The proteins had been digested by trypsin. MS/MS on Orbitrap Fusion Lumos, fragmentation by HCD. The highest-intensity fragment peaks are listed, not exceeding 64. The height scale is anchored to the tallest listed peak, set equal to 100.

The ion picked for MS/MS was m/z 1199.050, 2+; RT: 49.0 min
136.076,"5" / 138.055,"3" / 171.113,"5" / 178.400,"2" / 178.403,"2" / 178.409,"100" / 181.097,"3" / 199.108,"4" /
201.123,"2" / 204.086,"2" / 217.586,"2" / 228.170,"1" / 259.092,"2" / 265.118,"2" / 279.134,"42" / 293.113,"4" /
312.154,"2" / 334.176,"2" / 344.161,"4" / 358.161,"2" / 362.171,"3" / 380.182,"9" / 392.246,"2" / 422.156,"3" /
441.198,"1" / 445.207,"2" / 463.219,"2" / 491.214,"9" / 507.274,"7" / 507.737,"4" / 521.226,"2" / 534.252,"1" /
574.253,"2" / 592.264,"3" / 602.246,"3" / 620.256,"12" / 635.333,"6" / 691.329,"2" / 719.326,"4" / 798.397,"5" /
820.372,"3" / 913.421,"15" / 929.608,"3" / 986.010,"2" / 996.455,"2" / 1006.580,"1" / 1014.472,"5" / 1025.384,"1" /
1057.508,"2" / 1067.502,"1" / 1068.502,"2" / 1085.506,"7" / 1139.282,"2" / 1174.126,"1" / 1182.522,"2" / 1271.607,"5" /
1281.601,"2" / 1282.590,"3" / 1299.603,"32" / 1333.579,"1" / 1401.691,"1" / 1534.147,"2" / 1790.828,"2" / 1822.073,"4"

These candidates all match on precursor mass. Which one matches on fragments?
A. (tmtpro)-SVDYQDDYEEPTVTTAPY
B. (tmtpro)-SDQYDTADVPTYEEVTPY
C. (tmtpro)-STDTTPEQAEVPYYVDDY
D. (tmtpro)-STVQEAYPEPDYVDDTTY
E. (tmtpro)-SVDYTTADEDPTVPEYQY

Option: B; peptide: (tmtpro)-SDQYDTADVPTYEEVTPY. The matched b and y ions number 2 for A, 10 for B, 1 for C, 1 for D and 3 for E.

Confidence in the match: secure, 99%
Peak identities:
immonium Y	136.076
int(PT-CO)	171.113
int(PT-H2O)	181.097
int(PT)	199.108
int(VT)	201.123
int(EE)	259.092
int(TY)	265.118
y2	279.134
int(YE)	293.113
int(DVP)	312.154
int(EEV)	358.161
y3-H2O	362.171
y3	380.182
b1	392.246
int(YEE)	422.156
int(PTYE)	491.214
b2	507.274
int(YEEV)	521.226
int(PTYEE)	620.256
b3	635.333
y6-H2O	719.326
b4	798.397
b5	913.421
b6-H2O	996.455
b6	1014.472
a7	1057.508
b7-H2O	1067.502
b7	1085.506
b8-H2O	1182.522
a9	1271.607
b9-H2O	1281.601
b9	1299.603